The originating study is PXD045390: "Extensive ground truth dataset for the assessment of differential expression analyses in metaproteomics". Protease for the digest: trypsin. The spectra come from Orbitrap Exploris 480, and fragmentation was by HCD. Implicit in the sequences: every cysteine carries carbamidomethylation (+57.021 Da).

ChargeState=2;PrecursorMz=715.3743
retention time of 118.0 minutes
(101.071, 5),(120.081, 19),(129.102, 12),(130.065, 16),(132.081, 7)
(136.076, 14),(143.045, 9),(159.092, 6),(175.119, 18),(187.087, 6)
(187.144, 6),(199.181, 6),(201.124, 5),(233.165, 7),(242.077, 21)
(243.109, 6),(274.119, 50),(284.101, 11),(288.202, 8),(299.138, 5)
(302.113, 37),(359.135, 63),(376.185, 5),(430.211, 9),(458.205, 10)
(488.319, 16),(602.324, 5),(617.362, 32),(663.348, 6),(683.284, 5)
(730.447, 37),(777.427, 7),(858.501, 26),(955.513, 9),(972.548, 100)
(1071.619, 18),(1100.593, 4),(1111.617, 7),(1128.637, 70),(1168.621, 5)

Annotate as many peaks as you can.
175.119 is y1 +R | 288.202 is y2 +L | 488.319 is y4 +TV | 617.362 is y5 +E | 730.447 is y6 +L | 858.501 is y7 +Q | 972.548 is y8 +N | 1071.619 is y9 +V | 1128.637 is y10 +G | 302.113 is b2 +DW | 359.135 is b3 +G | 458.205 is b4 +V | 955.513 is y8-NH3 | 1111.617 is y10-NH3 | 284.101 is b2-H2O | 683.284 is b6-NH3 | 274.119 is a2 | 430.211 is a4 | 201.124 is internal-TV | 243.109 is internal-NQ | 101.071 is imm Q | 159.092 is imm W

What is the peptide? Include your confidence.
{"DWGVNQLETVLR": "99%"}

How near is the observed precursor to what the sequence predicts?
The error is -1.5 ppm, given a calculated m/z of 715.3753.

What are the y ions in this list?
y1, y2, y4, y5, y6, y7, y8, y9 and y10.